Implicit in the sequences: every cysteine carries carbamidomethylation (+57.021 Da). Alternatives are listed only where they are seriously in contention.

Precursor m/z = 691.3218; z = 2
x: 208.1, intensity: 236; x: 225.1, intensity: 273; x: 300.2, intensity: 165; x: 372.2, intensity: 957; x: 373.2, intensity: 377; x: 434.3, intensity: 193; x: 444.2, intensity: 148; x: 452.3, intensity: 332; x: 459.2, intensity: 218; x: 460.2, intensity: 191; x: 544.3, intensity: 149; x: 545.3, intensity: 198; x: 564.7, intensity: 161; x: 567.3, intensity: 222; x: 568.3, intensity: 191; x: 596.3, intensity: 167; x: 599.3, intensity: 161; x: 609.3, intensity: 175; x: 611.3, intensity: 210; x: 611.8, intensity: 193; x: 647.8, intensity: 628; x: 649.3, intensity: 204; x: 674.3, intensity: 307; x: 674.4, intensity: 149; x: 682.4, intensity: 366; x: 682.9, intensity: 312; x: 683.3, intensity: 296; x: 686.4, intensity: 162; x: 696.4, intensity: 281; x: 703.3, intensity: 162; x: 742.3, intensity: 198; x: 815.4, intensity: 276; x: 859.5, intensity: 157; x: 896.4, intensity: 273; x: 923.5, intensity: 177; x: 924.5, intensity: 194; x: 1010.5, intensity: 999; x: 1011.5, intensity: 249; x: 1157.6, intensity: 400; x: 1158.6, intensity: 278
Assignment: SHFSNLEDASFK, 99%
PTMs: none | Molecular formula: C61H88N16O21 | Theoretical neutral mass: 1380.6310 Da | Error: -1.4 ppm | Cleavages seen: 7 of 11 | Source protein: Vacuolar transporter chaperone 3 complex subunit 3 (VTC3, Q02725) | Residues: 195-206 | Protein's organism: Saccharomyces cerevisiae | Measured neutral mass: 1380.629 Da | Peptide ends: one end was not made by the enzyme | Order not shown by the fragments: N5-L6, A9-K12
Identified fragments: 452.3 (y4), 567.3 (y5), 696.4 (y6), 923.5 (y8), 1010.5 (y9), 1157.6 (y10), 647.8 (y11(2+)), 225.1 (b2), 372.2 (b3), 459.2 (b4), 686.4 (b6), 815.4 (b7), 434.3 (y4-H2O), 208.1 (b2-NH3), 545.3 (a5), 682.4 (parent-H2O(2+)), 1011.5 (y9 isotope), 1158.6 (y10 isotope)

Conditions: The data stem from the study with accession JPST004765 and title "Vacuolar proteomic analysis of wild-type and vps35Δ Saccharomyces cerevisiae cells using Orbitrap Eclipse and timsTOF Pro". The sample derives from Saccharomyces cerevisiae. Recorded for this sample: strain: BY4741; material: isolated vacuoles; genotype: wild type; time: stationary phase. Protease for the digest: trypsin. Fragment tolerance: 0.5 m/z.